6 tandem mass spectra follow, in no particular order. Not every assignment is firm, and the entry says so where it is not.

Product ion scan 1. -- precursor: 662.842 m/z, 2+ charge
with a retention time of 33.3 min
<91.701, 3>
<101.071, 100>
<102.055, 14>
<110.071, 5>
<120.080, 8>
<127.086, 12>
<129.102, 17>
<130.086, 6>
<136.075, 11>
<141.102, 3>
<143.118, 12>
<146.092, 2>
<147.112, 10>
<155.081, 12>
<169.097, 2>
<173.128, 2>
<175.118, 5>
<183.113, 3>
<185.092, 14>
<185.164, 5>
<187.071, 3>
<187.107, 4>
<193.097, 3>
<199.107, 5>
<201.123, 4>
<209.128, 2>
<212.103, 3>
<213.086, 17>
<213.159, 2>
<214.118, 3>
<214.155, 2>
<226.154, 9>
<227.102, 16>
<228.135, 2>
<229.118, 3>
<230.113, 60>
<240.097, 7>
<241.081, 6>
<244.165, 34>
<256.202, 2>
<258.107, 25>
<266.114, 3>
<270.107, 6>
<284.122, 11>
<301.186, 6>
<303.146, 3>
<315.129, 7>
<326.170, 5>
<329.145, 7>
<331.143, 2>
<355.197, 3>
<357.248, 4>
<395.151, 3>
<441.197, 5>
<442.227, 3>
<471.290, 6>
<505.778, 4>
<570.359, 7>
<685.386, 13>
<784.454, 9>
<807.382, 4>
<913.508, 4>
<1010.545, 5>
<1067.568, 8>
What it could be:
- [Carbamidomethyl]-AEGPEVDVNLPK - low, 60%
- AE[Carbamidomethyl]GPEVDVNLPK - very low, 10%
These differ only in where the modification sits.
Fragment matches for the first candidate: y(1) +K = 147.11; y(2) +P = 244.17; y(3) +L = 357.25; y(4) +N = 471.29; y(5) +V = 570.36; y(6) +D = 685.39; y(7) +V = 784.45; y(9) +PE = 1010.55; y(9)^2+ = 505.78; y(10) +G = 1067.57; b(2) +[Carbamidomethyl]-AE = 258.11; b(3) +G = 315.13; y(1)-18 = 129.10; y(1)-17 = 130.09; y(2)-18 = 226.15; b(2)-18 = 240.10; a(1) = 101.07; a(2) = 230.11; int GP-28 = 127.09; int GP = 155.08; int EG = 187.07; int PE-28 = 199.11; int EV-28 = 201.12; int VN = 214.12; int PE = 227.10; int NL = 228.14; int EV = 229.12; int EGP-18 = 266.11; int EGP = 284.12; int PEV = 326.17; int DVN = 329.15; int PEVD = 441.20; int DVNL = 442.23; imm(E) = 102.06

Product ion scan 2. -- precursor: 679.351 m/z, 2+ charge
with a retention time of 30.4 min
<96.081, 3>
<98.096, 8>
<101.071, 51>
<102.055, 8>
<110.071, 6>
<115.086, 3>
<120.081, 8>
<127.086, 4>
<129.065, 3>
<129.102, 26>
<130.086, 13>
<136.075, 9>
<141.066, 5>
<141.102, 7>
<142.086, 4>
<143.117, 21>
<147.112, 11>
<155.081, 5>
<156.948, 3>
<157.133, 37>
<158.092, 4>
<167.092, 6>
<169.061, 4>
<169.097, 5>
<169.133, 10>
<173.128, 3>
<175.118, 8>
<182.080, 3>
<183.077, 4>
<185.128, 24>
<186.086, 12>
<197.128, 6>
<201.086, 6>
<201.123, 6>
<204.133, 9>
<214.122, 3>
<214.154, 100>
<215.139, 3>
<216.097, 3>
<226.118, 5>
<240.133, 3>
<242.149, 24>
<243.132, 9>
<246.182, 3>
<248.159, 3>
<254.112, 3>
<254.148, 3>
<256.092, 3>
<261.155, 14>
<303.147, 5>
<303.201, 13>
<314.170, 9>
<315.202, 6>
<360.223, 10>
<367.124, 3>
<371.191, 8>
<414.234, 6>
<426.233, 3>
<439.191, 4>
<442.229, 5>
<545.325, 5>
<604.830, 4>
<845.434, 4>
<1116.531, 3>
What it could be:
- ALEQANGELE[Carbamidomethyl]VK - moderate, 65%
Fragment matches: y(1) +K = 147.11; y(2) +V = 246.18; y(4) +LE[Carbamidomethyl] = 545.33; y(7) +NGE = 845.43; b(2) +AL = 185.13; b(3) +E = 314.17; b(4) +Q = 442.23; y(1)-18 = 129.10; y(1)-17 = 130.09; y(3)-18 = 414.23; a(2) = 157.13; imm(Q) = 101.07; imm(E) = 102.06

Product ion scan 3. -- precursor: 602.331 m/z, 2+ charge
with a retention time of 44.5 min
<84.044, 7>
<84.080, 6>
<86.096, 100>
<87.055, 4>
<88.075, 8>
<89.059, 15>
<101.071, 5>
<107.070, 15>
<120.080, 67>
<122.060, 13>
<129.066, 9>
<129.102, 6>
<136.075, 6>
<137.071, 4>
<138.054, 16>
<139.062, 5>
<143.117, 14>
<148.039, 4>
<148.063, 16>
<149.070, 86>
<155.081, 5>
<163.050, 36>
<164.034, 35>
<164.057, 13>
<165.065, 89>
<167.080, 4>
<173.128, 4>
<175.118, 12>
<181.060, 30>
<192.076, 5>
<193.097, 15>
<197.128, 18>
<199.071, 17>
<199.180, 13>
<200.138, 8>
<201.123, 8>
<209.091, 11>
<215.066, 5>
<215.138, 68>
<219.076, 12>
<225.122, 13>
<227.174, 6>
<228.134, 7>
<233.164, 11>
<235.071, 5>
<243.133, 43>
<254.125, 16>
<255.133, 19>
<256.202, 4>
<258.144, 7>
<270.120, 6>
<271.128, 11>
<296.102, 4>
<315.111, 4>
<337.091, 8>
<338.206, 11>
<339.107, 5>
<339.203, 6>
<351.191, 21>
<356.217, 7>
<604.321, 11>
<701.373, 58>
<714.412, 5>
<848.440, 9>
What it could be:
- EILFPGC[Carbamidomethyl]VLR - very high, 99%
Fragment matches: y(1) +R = 175.12; y(5) = 604.32; y(6) +P = 701.37; y(6)^2+ = 351.19; y(7) +F = 848.44; b(2) +EI = 243.13; b(3) +L = 356.22; b(2)-18 = 225.12; b(3)-18 = 338.21; a(2) = 215.14; int PGC[Carbamidomethyl] = 315.11; imm(E-18) = 84.04; imm(L/I) = 86.10; imm(F) = 120.08

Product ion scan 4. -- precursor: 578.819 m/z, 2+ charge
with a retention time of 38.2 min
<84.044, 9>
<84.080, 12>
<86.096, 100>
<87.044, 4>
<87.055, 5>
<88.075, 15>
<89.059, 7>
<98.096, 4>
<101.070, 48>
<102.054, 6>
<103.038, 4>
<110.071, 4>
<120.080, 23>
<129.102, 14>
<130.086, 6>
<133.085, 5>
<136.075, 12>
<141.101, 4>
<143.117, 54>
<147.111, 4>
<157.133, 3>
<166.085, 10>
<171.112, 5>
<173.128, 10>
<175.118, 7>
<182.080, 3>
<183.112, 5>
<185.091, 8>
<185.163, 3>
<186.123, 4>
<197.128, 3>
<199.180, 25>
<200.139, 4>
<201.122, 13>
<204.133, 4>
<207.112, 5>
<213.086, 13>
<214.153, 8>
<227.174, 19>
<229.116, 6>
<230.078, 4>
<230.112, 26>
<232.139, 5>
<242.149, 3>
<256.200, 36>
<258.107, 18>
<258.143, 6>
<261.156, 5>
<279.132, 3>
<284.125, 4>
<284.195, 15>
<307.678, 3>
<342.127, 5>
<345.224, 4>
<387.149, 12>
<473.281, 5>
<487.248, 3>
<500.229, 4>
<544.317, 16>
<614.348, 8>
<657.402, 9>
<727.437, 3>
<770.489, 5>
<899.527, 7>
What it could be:
- [Carbamidomethyl]-AEELLAQLGR - moderate, 70%
Fragment matches: y(1) +R = 175.12; y(2) +G = 232.14; y(3) +L = 345.22; y(4) +Q = 473.28; y(5) +A = 544.32; y(6) +L = 657.40; y(7) +L = 770.49; y(8) +E = 899.53; b(2) +[Carbamidomethyl]-AE = 258.11; b(3) +E = 387.15; b(4) +L = 500.23; a(1) = 101.07; a(2) = 230.11; imm(E-18) = 84.04; imm(L/I) = 86.10; imm(E) = 102.05

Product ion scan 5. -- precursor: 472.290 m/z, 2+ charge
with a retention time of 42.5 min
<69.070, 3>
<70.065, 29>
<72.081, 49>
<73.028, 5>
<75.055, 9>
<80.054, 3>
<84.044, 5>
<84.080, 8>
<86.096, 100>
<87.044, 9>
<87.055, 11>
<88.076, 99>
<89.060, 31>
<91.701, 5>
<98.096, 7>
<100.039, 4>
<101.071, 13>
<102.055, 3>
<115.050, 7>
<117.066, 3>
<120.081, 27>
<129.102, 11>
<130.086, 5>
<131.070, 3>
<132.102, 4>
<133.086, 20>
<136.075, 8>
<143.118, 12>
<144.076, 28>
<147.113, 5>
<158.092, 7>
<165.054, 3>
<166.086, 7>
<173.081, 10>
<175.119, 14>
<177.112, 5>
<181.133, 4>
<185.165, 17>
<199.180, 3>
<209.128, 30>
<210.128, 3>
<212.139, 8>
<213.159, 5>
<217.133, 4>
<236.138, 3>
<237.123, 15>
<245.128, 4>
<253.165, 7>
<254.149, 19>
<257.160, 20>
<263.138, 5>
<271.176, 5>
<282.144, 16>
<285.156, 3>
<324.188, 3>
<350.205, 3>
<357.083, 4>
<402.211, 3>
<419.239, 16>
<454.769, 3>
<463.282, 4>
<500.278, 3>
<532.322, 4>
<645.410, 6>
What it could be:
- VAQILPFR - low, 60%
Fragment matches: y(1) +R = 175.12; y(3) +PF = 419.24; y(4) +L = 532.32; y(5) +I = 645.41; y(1)-17 = 158.09; y(3)-17 = 402.21; b(3)-17 = 282.14; a(2) = 143.12; a(3) = 271.18; p-18^2+ = 463.28; imm(P) = 70.07; imm(V) = 72.08; imm(Q-17) = 84.04; imm(L/I) = 86.10; imm(Q) = 101.07; imm(F) = 120.08

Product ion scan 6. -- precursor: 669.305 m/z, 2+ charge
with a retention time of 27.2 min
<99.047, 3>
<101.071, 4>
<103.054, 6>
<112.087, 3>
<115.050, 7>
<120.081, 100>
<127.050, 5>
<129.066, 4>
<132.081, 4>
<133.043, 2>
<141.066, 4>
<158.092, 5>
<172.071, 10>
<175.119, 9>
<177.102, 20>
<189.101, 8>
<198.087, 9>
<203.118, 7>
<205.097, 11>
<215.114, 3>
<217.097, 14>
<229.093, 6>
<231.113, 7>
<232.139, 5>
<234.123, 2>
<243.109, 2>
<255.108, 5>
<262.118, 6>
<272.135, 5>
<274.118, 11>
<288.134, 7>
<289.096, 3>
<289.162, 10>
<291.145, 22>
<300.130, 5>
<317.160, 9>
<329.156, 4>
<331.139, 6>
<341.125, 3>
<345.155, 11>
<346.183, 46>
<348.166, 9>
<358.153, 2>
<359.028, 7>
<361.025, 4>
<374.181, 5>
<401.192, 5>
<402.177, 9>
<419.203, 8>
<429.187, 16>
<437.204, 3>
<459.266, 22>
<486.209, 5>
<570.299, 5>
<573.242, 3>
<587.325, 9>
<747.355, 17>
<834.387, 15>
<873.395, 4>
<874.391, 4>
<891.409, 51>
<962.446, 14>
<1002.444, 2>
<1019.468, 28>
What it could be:
- GGGFGAGSC[Carbamidomethyl]QLGGGR - very high, 99%
Fragment matches: y(1) +R = 175.12; y(2) +G = 232.14; y(3) +G = 289.16; y(4) +G = 346.18; y(5) +L = 459.27; y(6) +Q = 587.33; y(7) +C[Carbamidomethyl] = 747.36; y(7)^2+ = 374.18; y(8) +S = 834.39; y(9) +G = 891.41; y(10) +A = 962.45; y(11) +G = 1019.47; b(2) +GG = 115.05; b(3) +G = 172.07; y(1)-17 = 158.09; y(2)-17 = 215.11; y(3)-17 = 272.14; y(4)-17 = 329.16; y(6)-17 = 570.30; y(9)-18 = 873.40; y(9)-17 = 874.39; y(9)-18^2+ = 437.20; y(11)-17 = 1002.44; b(5)-18 = 358.15; b(6)-18 = 429.19; b(7)-18 = 486.21; b(8)-18 = 573.24; int GA = 129.07; int GF-28 = 177.10; int GF = 205.10; int GGF = 262.12; int C[Carbamidomethyl]Q = 289.10; imm(Q) = 101.07; imm(R-17) = 112.09; imm(F) = 120.08; imm(C(cam)) = 133.04

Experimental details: The digesting enzyme was trypsin. MS/MS fragmentation: HCD.